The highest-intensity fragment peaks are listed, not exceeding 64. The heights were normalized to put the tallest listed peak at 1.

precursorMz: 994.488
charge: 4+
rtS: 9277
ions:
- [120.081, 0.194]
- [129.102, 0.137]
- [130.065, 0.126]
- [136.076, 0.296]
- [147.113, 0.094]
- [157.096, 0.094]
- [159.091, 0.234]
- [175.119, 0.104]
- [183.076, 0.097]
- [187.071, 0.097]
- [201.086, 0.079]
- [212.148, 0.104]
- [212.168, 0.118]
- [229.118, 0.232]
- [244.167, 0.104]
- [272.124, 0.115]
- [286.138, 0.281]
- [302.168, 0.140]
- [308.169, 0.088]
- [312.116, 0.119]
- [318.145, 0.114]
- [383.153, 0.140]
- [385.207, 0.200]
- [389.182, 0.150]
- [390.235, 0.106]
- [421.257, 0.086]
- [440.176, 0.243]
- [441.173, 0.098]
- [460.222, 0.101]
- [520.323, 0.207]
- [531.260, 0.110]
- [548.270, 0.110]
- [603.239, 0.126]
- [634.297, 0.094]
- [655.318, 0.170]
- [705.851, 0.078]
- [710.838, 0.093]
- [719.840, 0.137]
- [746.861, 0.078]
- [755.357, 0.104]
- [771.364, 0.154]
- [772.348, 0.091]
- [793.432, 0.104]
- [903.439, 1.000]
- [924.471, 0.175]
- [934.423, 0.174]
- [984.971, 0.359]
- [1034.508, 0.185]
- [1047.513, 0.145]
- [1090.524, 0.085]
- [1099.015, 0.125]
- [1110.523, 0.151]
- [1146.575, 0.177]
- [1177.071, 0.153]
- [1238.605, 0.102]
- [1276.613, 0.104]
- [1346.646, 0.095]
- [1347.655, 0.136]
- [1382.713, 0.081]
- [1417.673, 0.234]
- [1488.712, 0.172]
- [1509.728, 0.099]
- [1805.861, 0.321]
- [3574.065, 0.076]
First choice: LGHLVSWMGEQAEALGVEVYPGYAAAEVLYHEDGSVK - 99%
PTMs: none
Formula: C180H268N44O56S
Calculated monoisotopic mass: 3973.9197 Da
Share of listed intensity explained: 76%
Cleavages seen: 25 of 36
Protein match: Electron transfer flavoprotein-ubiquinone oxidoreductase, mitochondrial (Etfdh, Q921G7)
Residues: 175-211
Taxon: Mus musculus
Annotation: 129.102 (y1-H2O), 136.076 (immonium Y), 147.113 (y1), 157.096 (internal-GV), 159.091 (immonium W), 183.076 (internal-AE-H2O), 187.071 (internal-GE), 201.086 (internal-AE), 229.118 (internal-VE), 272.124 (internal-AEA), 286.138 (internal-GVE), 308.169 (b3), 318.145 (internal-YPG), 385.207 (internal-AEAL), 389.182 (internal-PGYA), 390.235 (y4), 421.257 (b4), 520.323 (b5), 634.297 (y6), 655.318 (b12(2+)), 710.838 (b13-H2O(2+)), 719.840 (b13(2+)), 746.861 (b14-NH3(2+)), 755.357 (b14(2+)), 771.364 (y7), 793.432 (b7), 903.439 (y17(2+)), 924.471 (b8), 934.423 (y8), 984.971 (y18(2+)), 1034.508 (y19(2+)), 1047.513 (y9), 1090.524 (y20-NH3(2+)), 1099.015 (y20(2+)), 1110.523 (b10), 1146.575 (y10), 1177.071 (y22(2+)), 1238.605 (b11), 1346.646 (y12), 1347.655 (y12+i), 1417.673 (y13), 1488.712 (y14), 1509.728 (b14), 1805.861 (y17)

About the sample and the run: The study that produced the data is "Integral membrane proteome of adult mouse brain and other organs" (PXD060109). Sample: Mus musculus. Conditions of this sample: genotype: wild type; material: heart; extract: integral membrane fraction (carbonate-extracted); time: adult. Digest: trypsin.